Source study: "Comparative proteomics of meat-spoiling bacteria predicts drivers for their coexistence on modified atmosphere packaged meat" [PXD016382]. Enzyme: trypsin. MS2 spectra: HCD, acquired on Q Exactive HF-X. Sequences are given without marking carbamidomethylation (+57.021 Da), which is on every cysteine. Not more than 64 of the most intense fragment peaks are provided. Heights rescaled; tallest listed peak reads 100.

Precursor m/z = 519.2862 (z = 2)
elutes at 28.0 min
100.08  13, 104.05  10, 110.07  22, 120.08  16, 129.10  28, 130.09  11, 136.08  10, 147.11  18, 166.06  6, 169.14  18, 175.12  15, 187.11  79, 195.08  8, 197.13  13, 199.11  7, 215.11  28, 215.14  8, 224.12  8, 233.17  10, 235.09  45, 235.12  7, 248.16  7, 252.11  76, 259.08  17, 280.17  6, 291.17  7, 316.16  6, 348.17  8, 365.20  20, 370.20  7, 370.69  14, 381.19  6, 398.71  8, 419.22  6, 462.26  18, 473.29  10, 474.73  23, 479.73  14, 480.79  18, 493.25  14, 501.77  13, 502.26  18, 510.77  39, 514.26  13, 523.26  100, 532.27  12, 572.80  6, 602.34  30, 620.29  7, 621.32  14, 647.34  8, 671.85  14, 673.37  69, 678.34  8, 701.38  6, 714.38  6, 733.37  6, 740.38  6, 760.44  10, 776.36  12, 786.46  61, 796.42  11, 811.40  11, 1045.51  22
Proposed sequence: NHLAEANLR
Confidence: high
Runners-up: none
Chemical formula: C43H72N16O14; Monoisotopic mass: 1036.5414 Da; Bond coverage: 6 of 8; Protein: RNA polymerase sigma factor SigA (rpoD, A0AAW9K4B5); Residues: 136-144; Species: Carnobacterium maltaromaticum; Precursor neutral mass: 1036.558 Da
Matched peaks: 110.07: immonium H, 175.12: y1, 224.12: a2, 235.09: b2-NH3, 252.11: b2, 348.17: b3-NH3, 365.20: b3, 462.26: y8 2+, 473.29: y4, 510.77: p-NH3 2+, 602.34: y5, 673.37: y6, 786.46: y7